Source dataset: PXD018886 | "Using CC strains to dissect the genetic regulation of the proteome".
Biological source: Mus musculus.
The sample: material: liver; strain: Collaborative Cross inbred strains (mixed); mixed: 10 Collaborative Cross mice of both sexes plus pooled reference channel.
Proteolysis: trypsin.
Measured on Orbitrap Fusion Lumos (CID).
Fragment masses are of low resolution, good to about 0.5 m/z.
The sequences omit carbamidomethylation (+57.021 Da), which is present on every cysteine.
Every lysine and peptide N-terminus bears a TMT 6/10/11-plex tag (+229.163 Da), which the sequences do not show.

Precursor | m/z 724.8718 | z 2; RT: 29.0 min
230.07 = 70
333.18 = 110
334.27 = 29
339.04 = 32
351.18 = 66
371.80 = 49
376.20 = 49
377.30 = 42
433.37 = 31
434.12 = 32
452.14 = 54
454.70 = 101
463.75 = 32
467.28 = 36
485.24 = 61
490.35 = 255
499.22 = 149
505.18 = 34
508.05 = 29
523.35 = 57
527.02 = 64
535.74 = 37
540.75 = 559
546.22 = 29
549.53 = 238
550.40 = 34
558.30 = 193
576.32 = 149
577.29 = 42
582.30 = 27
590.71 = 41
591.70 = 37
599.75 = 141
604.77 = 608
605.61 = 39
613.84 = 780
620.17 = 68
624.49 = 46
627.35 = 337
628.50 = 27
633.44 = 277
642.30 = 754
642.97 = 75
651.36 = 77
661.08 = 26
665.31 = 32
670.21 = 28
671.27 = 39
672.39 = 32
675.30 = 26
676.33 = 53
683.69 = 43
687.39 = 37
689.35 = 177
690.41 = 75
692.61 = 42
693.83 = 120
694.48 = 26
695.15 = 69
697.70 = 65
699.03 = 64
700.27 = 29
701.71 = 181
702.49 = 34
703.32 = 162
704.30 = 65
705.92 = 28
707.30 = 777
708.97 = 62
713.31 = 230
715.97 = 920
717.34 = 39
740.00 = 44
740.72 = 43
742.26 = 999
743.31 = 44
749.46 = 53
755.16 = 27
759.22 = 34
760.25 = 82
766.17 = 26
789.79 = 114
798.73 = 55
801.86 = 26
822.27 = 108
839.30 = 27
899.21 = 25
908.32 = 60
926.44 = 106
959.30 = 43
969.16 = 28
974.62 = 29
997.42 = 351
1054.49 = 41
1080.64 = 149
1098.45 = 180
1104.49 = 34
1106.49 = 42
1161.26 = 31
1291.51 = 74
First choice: FLHDPSATQGF, confident
Chemical formula: C64[13C]4H98N15[15N]O19
Precursor mass error: -0.6 ppm
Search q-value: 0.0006
Neutral mass: 1447.729 Da
Annotated peaks: 351.18 = y3; 452.14 = y4; 707.30 = y7; 822.27 = y8; 959.30 = y9; 490.35 = b2; 627.35 = b3; 742.26 = b4; 839.30 = b5; 926.44 = b6; 997.42 = b7; 499.22 = b7(2+); 1098.45 = b8; 613.84 = b9(2+); 642.30 = b10(2+); 333.18 = y3-18; 434.12 = y4-18; 505.18 = y5-18; 689.35 = y7-18; 1054.49 = y10-18; 908.32 = b6-18; 1080.64 = b8-18; 715.97 = precursor-18(2+); 628.50 = b3 13C; 690.41 = y7-18 13C; 743.31 = b4 13C